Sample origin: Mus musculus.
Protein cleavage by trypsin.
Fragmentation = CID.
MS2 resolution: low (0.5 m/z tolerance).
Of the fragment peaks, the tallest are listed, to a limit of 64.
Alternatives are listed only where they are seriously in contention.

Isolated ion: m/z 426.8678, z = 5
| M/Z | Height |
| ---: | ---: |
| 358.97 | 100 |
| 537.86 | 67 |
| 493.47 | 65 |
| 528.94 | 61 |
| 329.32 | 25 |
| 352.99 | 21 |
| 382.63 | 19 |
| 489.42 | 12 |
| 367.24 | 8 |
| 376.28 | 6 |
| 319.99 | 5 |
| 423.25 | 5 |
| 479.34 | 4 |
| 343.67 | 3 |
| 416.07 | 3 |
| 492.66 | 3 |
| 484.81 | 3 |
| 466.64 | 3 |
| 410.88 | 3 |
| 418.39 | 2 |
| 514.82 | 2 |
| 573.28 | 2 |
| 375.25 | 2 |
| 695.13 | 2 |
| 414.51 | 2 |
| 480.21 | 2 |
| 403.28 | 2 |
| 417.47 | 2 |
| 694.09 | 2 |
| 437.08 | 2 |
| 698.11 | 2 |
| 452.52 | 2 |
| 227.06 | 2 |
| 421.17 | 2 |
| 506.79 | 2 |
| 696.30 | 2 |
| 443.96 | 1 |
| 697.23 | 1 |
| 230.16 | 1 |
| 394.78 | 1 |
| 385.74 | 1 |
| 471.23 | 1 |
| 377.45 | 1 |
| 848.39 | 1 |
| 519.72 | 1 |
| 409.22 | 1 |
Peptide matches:
- [TMT6plex]-RHLLVHAPEDK[TMT6plex]K[TMT6plex] 98%
Mods: a TMT 6/10/11-plex tag on the N-terminus, a TMT 6/10/11-plex tag on K11 and a TMT 6/10/11-plex tag on K12
Molecular formula: C88[13C]12H167N24[15N]3O23
Mass error: -0.7 ppm
Share of listed intensity explained: 63%
Bond coverage: 6 of 11
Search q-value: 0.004
Organism: Mus musculus
Measured neutral mass: 2129.303 Da
Assigned peaks: 329.32 -> b6³⁺ | 352.99 -> b7³⁺ | 367.24 -> y2²⁺ | 375.25 -> b4²⁺ | 376.28 -> y1 | 377.45 -> y1 isotope | 382.63 -> y6³⁺ | 489.42 -> y4²⁺ | 493.47 -> b6²⁺ | 528.94 -> b7²⁺ | 537.86 -> y5²⁺ | 573.28 -> y6²⁺